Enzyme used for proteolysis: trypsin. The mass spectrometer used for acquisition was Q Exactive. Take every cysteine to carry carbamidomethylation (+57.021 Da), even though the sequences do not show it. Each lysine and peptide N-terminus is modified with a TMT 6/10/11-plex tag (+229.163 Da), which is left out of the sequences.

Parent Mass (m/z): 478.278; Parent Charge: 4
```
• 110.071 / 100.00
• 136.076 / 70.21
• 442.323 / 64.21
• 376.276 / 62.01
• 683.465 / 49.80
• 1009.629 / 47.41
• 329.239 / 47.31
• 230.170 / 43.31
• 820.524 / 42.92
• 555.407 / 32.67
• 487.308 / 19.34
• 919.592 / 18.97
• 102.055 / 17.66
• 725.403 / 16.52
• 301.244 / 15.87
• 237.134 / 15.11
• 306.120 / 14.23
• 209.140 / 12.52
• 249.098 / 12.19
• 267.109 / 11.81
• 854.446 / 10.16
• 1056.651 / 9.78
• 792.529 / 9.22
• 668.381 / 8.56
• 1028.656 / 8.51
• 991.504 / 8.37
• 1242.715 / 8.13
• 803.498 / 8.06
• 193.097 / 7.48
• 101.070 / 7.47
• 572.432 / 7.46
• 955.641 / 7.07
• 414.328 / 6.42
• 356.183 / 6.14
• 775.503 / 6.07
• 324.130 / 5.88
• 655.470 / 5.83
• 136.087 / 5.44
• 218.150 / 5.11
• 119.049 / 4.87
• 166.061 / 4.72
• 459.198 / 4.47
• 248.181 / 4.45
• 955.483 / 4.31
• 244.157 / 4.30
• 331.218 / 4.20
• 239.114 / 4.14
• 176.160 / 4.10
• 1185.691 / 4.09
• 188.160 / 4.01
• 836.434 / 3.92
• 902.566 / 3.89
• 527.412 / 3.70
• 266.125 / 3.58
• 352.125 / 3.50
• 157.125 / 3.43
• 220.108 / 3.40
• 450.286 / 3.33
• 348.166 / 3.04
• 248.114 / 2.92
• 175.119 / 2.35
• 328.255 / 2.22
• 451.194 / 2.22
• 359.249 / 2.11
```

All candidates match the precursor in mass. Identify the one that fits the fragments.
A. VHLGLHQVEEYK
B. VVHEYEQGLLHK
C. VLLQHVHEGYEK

C, i.e. VLLQHVHEGYEK.

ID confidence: 0.99
Assigned peaks: 376.28 [y1]; 668.38 [y3]; 725.40 [y4]; 854.45 [y5]; 991.50 [y6]; 329.24 [b1]; 442.32 [b2]; 555.41 [b3]; 683.47 [b4]; 820.52 [b5]; 919.59 [b6]; 1056.65 [b7]; 1185.69 [b8]; 1242.72 [b9]; 359.25 [y1-NH3]; 487.31 [y2-H2O]; 244.16 [y2-H2O++]; 836.43 [y5-H2O]; 803.50 [b5-NH3]; 902.57 [b6-NH3]; 301.24 [a1]; 414.33 [a2]; 527.41 [a3]; 655.47 [a4]; 792.53 [a5]; 1028.66 [a7]; 209.14 [internal HV-CO]; 237.13 [internal HV]; 239.11 [internal HE-CO]; 249.10 [internal HE-H2O]; 266.13 [internal QH]; 267.11 [internal HE]; 306.12 [internal HEG-H2O]; 324.13 [internal HEG]; 101.07 [Q immonium]; 102.06 [E immonium]; 110.07 [H immonium]; 136.08 [Y immonium]; 230.17 [intact tag]